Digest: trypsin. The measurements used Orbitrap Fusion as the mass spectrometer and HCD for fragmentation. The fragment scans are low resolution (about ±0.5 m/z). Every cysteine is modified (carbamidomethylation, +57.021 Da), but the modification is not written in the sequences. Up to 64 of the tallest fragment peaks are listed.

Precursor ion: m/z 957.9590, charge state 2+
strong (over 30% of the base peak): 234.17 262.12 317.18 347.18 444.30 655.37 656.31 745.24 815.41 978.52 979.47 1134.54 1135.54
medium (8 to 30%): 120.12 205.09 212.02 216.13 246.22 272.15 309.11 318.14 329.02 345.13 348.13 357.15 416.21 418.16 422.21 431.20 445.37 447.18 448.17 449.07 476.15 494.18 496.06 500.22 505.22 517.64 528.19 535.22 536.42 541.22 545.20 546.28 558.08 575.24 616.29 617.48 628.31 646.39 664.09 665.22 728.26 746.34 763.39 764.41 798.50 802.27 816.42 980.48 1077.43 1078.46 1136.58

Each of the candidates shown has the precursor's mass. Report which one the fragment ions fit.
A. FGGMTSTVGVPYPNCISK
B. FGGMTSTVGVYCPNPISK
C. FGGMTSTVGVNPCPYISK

B. b and y ions matched in the spectrum: 9 for A, 13 for B and 9 for C.

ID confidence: 0.99
Annotated peaks: 205.09 (b2+), 216.13 (y2-H2O+), 234.17 (y2+ or a3+), 262.12 (b3+), 347.18 (y3+), 444.30 (y4+), 445.37 (y4+ M+1), 476.15 (b5-H2O+), 494.18 (b5+), 617.48 (y11++), 655.37 (y6+), 656.31 (y6+ M+1), 763.39 (b8-H2O+), 815.41 (y7+), 816.42 (y7+ M+1), 978.52 (y8+), 979.47 (y8+ M+1), 1077.43 (y9+), 1134.54 (y10+)